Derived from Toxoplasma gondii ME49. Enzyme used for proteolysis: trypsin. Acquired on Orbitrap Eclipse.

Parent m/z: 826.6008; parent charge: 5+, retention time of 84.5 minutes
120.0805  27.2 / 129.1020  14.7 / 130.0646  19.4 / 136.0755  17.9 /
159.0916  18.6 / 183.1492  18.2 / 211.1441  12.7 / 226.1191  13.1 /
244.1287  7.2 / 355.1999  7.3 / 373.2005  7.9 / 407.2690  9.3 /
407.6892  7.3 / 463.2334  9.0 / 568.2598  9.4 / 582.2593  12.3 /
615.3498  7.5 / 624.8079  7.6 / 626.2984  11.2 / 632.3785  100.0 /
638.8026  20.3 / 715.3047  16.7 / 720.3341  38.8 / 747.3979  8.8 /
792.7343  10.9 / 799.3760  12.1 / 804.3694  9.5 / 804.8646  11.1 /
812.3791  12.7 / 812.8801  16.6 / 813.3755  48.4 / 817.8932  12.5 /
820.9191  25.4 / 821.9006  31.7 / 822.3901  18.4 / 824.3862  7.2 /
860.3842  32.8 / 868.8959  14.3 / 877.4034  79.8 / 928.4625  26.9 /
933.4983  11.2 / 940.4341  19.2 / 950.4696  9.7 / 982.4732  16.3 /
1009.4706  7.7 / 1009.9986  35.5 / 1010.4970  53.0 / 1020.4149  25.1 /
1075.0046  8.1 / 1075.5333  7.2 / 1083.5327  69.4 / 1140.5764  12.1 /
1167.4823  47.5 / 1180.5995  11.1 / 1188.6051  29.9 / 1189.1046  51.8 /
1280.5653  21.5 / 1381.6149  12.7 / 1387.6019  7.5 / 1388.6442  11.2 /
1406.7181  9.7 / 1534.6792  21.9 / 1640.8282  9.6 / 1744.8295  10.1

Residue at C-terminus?
Lysine, symbol K.

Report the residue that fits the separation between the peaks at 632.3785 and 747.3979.
The spacing comes out at 115.0194. That corresponds to aspartate (D), residue mass 115.0269.

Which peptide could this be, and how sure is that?
DKQDGGNVPDHIYWQPLFYTNPHSEKESVDPQFLK (confidence 0.99)

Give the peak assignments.
y5 632.3785 | b15^2+ 877.4034 | y18^2+ 1083.5327 | y17^2+ isotope 1010.4970 | y20^2+ isotope 1189.1046 | b14^2+ 813.3755 | b13^2+ 720.3341 | y17^2+ 1009.9986 | y20^2+ 1188.6051 | imm. F 120.0805 | y16^2+ 928.4625 | y14^2+ 820.9191 | b12^2+ 638.8026 | imm. W 159.0916 | internal PL-CO 183.1492 | imm. Y 136.0755 | b7 715.3047 | b17^2+ 982.4732 | y1-H2O 129.1020 | b15-NH3^2+ 868.8959 | b2-H2O 226.1191 | internal PL 211.1441 | internal PDHIYW 812.3791 | b11^2+ 582.2593 | internal PDHIY 626.2984 | y8 933.4983 | b14-NH3^2+ 804.8646 | y20^3+ 792.7343 | y12 1406.7181 | y14 1640.8282 | b14-H2O^2+ 804.3694 | y3 407.2690 | internal IYW 463.2334 | y6 747.3979 | y5-NH3 615.3498 | b8^2+ 407.6892 | b2 244.1287